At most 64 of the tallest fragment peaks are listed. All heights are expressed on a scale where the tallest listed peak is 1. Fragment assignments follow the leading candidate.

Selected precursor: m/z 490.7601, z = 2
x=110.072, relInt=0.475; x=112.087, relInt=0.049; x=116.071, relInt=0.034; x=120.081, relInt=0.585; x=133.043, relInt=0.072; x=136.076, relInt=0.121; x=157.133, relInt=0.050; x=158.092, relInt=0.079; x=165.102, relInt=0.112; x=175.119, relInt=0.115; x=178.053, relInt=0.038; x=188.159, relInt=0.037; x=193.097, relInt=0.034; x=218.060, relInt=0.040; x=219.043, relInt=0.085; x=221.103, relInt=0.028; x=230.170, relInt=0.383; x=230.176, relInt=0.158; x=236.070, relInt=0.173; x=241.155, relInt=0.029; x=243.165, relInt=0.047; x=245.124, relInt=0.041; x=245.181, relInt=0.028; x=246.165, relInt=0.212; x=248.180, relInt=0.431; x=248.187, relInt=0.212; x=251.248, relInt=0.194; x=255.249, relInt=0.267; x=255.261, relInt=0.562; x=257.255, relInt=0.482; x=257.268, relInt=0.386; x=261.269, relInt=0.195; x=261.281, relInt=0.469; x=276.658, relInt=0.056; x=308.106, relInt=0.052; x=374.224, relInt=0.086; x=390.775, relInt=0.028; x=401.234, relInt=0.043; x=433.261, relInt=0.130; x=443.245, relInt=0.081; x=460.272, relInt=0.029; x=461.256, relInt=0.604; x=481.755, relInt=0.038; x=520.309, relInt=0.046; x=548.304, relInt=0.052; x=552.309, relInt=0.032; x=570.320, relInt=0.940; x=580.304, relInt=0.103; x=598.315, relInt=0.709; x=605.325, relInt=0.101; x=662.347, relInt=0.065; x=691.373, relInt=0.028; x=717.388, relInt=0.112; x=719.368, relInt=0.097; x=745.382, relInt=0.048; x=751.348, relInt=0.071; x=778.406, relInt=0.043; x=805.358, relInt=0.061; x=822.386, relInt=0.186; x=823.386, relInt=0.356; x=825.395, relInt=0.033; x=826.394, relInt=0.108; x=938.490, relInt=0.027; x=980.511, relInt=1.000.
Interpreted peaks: 112.087 -> imm. R-NH3, 120.081 -> imm. F, 158.092 -> y1-NH3, 175.119 -> y1, 230.170 -> tag ion, 245.124 -> y2-NH3, 401.234 -> b3, 481.755 -> prec-H2O²⁺, 520.309 -> a4, 548.304 -> b4, 605.325 -> b5, 662.347 -> b6, 691.373 -> a7, 719.368 -> b7, 980.511 -> prec
Suggested sequence: [TMT6plex]-GGGFGGGSR
Est. probability: 85%
Close rivals: something unlisted (15%)
Modified residues: a TMT 6/10/11-plex tag on the N-terminus | Formula: C38[13C]4H66N13[15N]O13 | Calculated monoisotopic mass: 979.5038 Da | Mass error: +1.8 ppm | Share of listed intensity explained: 23% | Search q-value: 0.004 | Neutral mass: 979.506 Da | Specificity: one end was not made by the enzyme

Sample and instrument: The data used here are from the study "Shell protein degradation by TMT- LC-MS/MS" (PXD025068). Sample from Spondylus gaederopus. The proteins had been digested by trypsin. Instrument of acquisition: Q Exactive HF.